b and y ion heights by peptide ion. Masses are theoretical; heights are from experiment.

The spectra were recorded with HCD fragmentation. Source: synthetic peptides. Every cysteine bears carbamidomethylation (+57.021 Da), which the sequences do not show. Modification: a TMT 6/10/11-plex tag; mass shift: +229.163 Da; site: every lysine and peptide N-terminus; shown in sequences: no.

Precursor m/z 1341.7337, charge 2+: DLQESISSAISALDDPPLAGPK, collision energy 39
345.197 430 b1
376.276 170 y1
458.281 240 b2
473.328 519 y2
530.350 629 y3
586.340 320 b3
601.387 360 y4
714.471 80 y5
715.382 360 b4
802.414 480 b5
811.524 250 y6
908.577 999 y7
915.498 190 b6
1002.531 140 b7
1023.604 40 y8
1089.562 120 b8
1138.631 20 y9
1160.600 150 b9
1273.684 90 b10
1360.716 40 b11
1431.753 10 b12
1659.864 20 b14
1774.891 30 b15

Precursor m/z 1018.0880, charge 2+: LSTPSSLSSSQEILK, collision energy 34
343.254 749 b1
376.276 999 y1
430.286 450 b2
489.360 450 y2
531.334 649 b3
602.444 250 y3
715.419 100 b5
731.486 150 y4
752.925 50 y12(2+)
802.451 150 b6
859.545 50 y5
915.535 150 b7
946.577 100 y6
1002.567 100 b8
1033.609 100 y7
1089.599 50 b9
1120.641 150 y8
1433.732 100 b12
1504.842 200 y12

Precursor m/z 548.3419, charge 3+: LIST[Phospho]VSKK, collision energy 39
343.254 999 b1
367.270 200 y2(2+)
376.276 619 y1
410.786 519 y3(2+)
456.338 569 b2
460.321 949 y4(2+)
543.370 240 b3
820.566 70 y3

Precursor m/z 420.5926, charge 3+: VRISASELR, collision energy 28
175.119 140 y1
243.174 90 b2(2+)
288.203 539 y2
329.239 20 b1
343.232 20 b4(2+)
378.750 10 b5(2+)
417.246 30 y3
422.266 70 b6(2+)
486.787 999 b7(2+)
504.278 100 y4
543.329 140 b8(2+)
575.315 60 y5
662.347 50 y6

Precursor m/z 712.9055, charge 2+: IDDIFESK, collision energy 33
343.254 250 b1
376.276 140 y1
458.281 420 b2
463.308 390 y2
573.308 999 b3
592.350 200 y3
686.392 260 b4
739.419 350 y4
833.461 160 b5
852.503 529 y5
962.503 290 b6
967.530 350 y6
1049.535 90 b7
1082.557 350 y7

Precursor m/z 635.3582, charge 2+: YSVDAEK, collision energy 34
376.276 470 y1
393.234 450 b1
480.266 290 b2
505.318 80 y2
576.355 999 y3
579.334 100 b3
691.382 310 y4
694.361 739 b4
765.398 110 b5
790.451 180 y5
877.483 529 y6
894.441 270 b6

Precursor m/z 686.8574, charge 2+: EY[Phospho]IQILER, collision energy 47
175.119 999 y1
304.162 160 y2
359.213 470 b1
417.246 140 y3
530.330 80 y4
602.242 569 b2
658.388 50 y5
715.327 310 b3
771.472 30 y6
843.385 290 b4
956.469 30 b5
1014.502 10 y7

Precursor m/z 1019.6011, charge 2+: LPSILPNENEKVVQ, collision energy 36
147.076 20 y1
343.254 999 b1
440.307 30 b2
527.339 130 b3
640.423 200 b4
643.351 20 y9(2+)
702.471 70 y4
753.507 170 b5
831.514 30 y5
847.498 100 b11(2+)
848.478 10 y13(2+)
897.032 70 b12(2+)
945.557 40 y6
946.567 50 b13(2+)
1074.599 20 y7
1093.646 10 b8
1188.642 20 y8
1285.695 210 y9
1336.731 20 b10
1398.779 40 y10
1695.948 30 y13

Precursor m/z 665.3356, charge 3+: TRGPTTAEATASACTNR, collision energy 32
175.119 310 y1
244.163 100 b2(2+)
390.210 110 y3
422.248 130 b6(2+)
457.766 230 b7(2+)
522.288 999 b8(2+)
550.240 280 y4
557.806 619 b9(2+)
608.330 629 b10(2+)
621.277 290 y5
643.849 440 b11(2+)
687.365 220 b12(2+)
708.309 899 y6
722.883 100 b13(2+)
779.346 599 y7
880.394 480 y8
951.431 230 y9
1080.474 120 y10